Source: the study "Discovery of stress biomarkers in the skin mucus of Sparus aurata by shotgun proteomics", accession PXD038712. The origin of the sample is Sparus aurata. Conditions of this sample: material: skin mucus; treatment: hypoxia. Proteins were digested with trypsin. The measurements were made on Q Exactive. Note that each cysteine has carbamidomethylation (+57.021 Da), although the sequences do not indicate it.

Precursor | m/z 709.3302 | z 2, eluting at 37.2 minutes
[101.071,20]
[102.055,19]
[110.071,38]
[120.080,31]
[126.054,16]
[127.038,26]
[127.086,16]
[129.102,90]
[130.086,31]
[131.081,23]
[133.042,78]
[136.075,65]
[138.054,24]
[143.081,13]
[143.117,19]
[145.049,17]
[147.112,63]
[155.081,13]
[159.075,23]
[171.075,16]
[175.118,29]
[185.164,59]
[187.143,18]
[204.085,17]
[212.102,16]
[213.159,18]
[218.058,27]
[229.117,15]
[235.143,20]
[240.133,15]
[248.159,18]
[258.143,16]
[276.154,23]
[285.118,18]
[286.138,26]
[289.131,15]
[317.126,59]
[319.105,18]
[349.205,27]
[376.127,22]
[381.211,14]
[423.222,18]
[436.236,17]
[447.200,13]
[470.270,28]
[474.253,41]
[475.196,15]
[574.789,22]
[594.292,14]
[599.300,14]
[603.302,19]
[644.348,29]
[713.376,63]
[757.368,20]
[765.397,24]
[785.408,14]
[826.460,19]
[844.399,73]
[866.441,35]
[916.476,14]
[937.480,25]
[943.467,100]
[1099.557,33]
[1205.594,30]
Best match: SACGVVSSAYSTTK
Match confidence: very high
Mods: only the fixed ones | Mass error: -6.8 ppm | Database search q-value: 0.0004 | Measured neutral mass: 1416.646 Da | Cleavage: one end was not made by the enzyme
Assignments:
- y1-18, 129.10
- y1-17, 130.09
- a2, 131.08
- Imm-C(cam), 133.04
- Imm-Y, 136.08
- y1, 147.11
- b2, 159.08
- y2, 248.16
- internal CGV, 317.13
- b3, 319.11
- y3, 349.21
- b4, 376.13
- y4, 436.24
- a5, 447.20
- b5, 475.20
- y5, 599.30
- y7, 757.37
- y8, 844.40
- y9, 943.47
- y11, 1099.56